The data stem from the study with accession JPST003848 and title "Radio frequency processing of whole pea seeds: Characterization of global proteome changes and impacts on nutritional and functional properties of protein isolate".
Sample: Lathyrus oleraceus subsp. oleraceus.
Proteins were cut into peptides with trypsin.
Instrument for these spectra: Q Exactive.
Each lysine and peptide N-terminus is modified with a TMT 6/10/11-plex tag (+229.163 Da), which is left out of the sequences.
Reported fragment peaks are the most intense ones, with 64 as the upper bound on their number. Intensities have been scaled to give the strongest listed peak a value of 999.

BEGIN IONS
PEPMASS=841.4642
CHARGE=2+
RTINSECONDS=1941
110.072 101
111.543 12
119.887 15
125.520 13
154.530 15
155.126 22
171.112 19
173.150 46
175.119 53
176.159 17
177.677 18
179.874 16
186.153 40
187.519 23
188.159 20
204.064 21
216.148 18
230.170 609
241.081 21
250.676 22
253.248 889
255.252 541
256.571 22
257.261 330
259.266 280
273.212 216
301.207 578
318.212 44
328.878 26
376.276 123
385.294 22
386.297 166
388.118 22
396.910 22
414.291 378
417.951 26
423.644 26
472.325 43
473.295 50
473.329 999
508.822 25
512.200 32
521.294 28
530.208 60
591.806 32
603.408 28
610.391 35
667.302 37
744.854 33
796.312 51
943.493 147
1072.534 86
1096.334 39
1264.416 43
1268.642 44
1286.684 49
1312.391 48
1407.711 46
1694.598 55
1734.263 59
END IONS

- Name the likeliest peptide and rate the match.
  * ALPTESDEHPK	0.98

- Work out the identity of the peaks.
  110.072: imm. H, 230.170: whole tag, 273.212: a1, 301.207: b1, 376.276: y1, 386.297: a2, 414.291: b2, 473.329: y2, 530.208: internal-PTESD, 610.391: y3, 943.493: b7, 1072.534: b8, 1268.642: y9

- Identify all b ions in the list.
  b1, b2, b7 and b8.

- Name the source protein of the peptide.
  60S ribosomal protein L18a-2 (KIW84_015067, A0A9D5GZV6, Pisum sativum), residues 48 to 58.

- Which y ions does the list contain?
  y1, y2, y3 and y9.